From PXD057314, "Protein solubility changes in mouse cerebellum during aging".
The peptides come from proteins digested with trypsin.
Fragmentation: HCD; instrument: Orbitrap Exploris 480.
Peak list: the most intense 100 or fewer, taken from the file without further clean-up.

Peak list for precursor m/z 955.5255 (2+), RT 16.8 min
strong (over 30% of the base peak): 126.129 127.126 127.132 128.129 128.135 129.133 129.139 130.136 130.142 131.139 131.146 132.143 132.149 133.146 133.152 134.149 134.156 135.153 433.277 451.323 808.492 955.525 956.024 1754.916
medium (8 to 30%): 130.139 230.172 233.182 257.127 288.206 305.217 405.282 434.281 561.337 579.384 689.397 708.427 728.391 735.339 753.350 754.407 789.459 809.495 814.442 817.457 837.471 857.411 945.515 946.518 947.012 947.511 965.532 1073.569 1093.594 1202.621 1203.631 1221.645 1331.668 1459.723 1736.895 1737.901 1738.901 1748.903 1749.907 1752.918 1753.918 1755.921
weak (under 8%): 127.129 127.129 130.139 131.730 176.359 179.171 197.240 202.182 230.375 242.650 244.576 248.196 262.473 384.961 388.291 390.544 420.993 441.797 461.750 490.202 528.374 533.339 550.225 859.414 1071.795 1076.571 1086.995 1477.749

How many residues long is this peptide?
Its length is 10 residues.

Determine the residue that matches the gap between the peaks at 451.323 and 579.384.
Difference 128.061, in line with glutamine (Q) (residue mass 128.059).

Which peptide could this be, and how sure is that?
[TMTpro]-QQQQQQEEQK[TMTpro]
P(correct): 99%

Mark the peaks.
* 126.13 = reporter ion
* 127.13 = reporter ion
* 127.13 = reporter ion
* 127.13 = reporter ion
* 127.13 = reporter ion
* 128.13 = reporter ion
* 128.14 = reporter ion
* 129.13 = reporter ion
* 129.14 = reporter ion
* 130.14 = reporter ion
* 130.14 = reporter ion
* 130.14 = reporter ion
* 130.14 = reporter ion
* 131.14 = reporter ion
* 131.15 = reporter ion
* 132.14 = reporter ion
* 132.15 = reporter ion
* 133.15 = reporter ion
* 133.15 = reporter ion
* 134.15 = reporter ion
* 134.16 = reporter ion
* 135.15 = reporter ion
* 257.13 = QQ internal
* 305.22 = intact tag
* 405.28 = a(1)
* 433.28 = b(1)
* 434.28 = b(1) isotope
* 451.32 = y(1)
* 533.34 = a(2)
* 561.34 = b(2)
* 579.38 = y(2)
* 689.40 = b(3)
* 708.43 = y(3)
* 789.46 = a(4)
* 817.46 = b(4)
* 837.47 = y(4)
* 945.52 = b(5)
* 946.52 = b(5) isotope
* 947.01 = p-NH3^2
* 947.51 = p-NH3^2 isotope
* 955.53 = p^2
* 956.02 = p^2 isotope
* 965.53 = y(5)
* 1073.57 = b(6)
* 1076.57 = y(6)-NH3
* 1093.59 = y(6)
* 1202.62 = b(7)
* 1203.63 = b(7) isotope
* 1221.65 = y(7)
* 1331.67 = b(8)
* 1459.72 = b(9)

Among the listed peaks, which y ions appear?
y1, y2, y3, y4, y5, y6 and y7.

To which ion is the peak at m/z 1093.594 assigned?
The signal at m/z 1093.594 corresponds to y(6), namely the last 6 residues (QQEEQK), charge 1+.